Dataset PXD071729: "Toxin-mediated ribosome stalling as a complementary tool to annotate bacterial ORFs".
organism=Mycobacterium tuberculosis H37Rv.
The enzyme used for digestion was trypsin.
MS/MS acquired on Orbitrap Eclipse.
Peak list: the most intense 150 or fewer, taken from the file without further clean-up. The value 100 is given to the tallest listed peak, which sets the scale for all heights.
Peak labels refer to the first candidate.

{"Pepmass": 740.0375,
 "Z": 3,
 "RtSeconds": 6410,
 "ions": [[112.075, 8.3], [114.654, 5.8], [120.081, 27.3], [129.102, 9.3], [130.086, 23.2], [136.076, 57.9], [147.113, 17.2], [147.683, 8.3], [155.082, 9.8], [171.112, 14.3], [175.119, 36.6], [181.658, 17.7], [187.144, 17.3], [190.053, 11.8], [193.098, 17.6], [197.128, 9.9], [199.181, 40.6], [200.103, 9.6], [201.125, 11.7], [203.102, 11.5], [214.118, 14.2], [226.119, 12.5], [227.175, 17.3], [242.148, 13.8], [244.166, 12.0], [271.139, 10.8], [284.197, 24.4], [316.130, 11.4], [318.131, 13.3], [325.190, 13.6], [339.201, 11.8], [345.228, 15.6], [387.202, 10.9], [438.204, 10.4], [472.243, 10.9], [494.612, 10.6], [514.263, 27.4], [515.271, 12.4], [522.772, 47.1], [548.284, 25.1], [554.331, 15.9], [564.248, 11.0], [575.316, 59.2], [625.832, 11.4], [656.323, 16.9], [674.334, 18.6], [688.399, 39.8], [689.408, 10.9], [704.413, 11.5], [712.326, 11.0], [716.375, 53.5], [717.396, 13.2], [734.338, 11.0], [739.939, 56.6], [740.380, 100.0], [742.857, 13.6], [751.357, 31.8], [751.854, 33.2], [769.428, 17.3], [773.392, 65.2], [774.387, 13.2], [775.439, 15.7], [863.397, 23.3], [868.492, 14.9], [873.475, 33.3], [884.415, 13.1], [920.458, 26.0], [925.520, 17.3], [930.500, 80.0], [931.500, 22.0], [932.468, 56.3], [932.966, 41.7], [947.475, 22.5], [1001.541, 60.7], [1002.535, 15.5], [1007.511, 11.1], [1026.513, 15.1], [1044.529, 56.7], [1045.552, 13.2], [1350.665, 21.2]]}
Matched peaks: 120.08 = imm F, 136.08 = imm Y, 171.11 = b2, 175.12 = y1, 200.10 = internal-GAA, 214.12 = internal-AAA, 226.12 = y3++, 242.15 = internal-IGA, 271.14 = internal-GAAA, 284.20 = b3, 387.20 = y7++, 548.28 = y4, 554.33 = b7, 716.38 = y6, 717.40 = b8, 751.36 = y15++, 751.85 = y15++ M+1, 773.39 = y7, 920.46 = y8
Call: AVIGAAAYPPAGDGSFGPAPEFR
Confidence: very strong, 99%
PTMs: none; Chemical formula: C102H148N26O30; Explained intensity: 27%; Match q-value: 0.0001; Protein's organism: Mycobacterium tuberculosis; Observed mass: 2217.091 Da
Likely interfering peptide: LIGAPPGYVGYEAGGQLTEAVR (3+), giving 227.18 = b2, 345.23 = y3, 575.32 = y5, 688.40 = y6, 769.43 = b8, 868.49 = b9, 873.48 = y8, 925.52 = b10, 930.50 = y9, 1001.54 = y10, 1350.67 = y13